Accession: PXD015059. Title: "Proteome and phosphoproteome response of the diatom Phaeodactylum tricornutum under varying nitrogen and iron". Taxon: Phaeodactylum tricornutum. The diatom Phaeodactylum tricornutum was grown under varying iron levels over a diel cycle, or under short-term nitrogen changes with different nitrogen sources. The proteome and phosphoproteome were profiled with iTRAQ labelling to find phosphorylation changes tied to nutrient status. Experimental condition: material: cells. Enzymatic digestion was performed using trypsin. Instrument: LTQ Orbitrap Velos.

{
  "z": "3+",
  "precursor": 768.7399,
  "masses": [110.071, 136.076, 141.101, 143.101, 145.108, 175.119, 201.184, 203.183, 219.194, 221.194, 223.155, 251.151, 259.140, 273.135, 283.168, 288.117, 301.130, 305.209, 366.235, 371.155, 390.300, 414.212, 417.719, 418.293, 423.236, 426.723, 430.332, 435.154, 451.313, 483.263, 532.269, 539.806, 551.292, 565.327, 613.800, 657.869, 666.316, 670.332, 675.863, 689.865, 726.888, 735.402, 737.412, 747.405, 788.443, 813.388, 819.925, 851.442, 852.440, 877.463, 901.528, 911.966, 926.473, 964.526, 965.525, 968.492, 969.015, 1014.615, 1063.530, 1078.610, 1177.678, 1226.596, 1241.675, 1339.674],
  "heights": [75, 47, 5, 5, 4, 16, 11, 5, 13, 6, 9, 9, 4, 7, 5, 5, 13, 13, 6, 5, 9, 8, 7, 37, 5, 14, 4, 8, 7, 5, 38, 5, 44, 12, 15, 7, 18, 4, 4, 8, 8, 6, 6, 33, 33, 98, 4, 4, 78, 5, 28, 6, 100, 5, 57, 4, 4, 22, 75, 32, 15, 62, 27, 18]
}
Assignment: [iTRAQ8plex]-IM[Oxidation]TADIIYHLFDQFTR
Conf.: 0.99
Molecular formula: C99[13C]7H162N25[15N]O29S
Precursor mass error: +2.2 ppm
Share of listed intensity explained: 87%
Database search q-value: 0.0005
From protein: Eukaryotic translation initiation factor 5B (PTTT1_LOCUS49502, A0A8J9SIJ2)
Residues: 436-451
Residues the ladder does not order: F14-T15
Marked peaks: y1 175.119, y3 423.236, y4 551.292, y5 666.316, y6 813.388, y7 926.473, y8 1063.530, y8++ 532.269, y9 1226.596, y9++ 613.800, y10 1339.674, y10++ 670.332, y11++ 726.888, y13++ 819.925, b1 418.293, b2 565.327, b4 737.412, b5 852.440, b6 965.525, b7 1078.610, b8 1241.675, b9++ 689.865, b12++ 877.463, y2-NH3 259.140, b5-CH4SO 788.443, b6-CH4SO 901.528, b7-CH4SO 1014.615, b8-CH4SO 1177.678, a1 390.300, prec-CH4SO+++ 747.405, internal HL-CO 223.155, internal HL 251.151, internal YH-CO 273.135, internal TAD 288.117, internal YH 301.130, internal IYH 414.212, internal M[Oxidation]TAD 435.154, immonium H 110.071, immonium Y 136.076